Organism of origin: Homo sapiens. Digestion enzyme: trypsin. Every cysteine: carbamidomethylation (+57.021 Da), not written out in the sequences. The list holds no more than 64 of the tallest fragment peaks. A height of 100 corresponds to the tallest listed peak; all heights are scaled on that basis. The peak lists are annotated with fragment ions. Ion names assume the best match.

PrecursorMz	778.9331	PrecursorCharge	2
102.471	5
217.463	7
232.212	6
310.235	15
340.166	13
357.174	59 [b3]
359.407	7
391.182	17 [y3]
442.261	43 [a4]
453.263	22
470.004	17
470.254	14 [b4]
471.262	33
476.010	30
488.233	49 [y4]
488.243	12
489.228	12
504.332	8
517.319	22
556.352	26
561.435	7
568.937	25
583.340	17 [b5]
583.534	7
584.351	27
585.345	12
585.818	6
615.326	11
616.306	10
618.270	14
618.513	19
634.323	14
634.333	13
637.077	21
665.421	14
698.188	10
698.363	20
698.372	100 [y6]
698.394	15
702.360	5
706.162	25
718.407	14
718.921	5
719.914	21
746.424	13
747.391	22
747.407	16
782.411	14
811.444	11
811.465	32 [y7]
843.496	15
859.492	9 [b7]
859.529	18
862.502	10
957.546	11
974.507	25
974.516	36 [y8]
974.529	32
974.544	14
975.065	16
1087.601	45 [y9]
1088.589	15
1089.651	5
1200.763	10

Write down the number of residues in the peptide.
13 residues in total.

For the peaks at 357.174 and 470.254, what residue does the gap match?
The residue mass of leucine or isoleucine (L/I) is 113.084, which matches the gap of 113.080.

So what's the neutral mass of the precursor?
1555.852 Da, i.e. (m/z − 1.00728) × 2.

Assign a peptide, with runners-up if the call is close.
LDQLIYIPLPDEK (very high, 99%)

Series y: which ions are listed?
y3, y4, y6, y7, y8 and y9.

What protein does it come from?
Transitional endoplasmic reticulum ATPase (VCP, P55072), residues 639 to 651.

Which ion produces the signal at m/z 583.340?
m/z 583.340 represents b5, namely the first 5 residues (LDQLI), charge 1+.

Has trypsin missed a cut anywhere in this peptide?
No missed cleavages.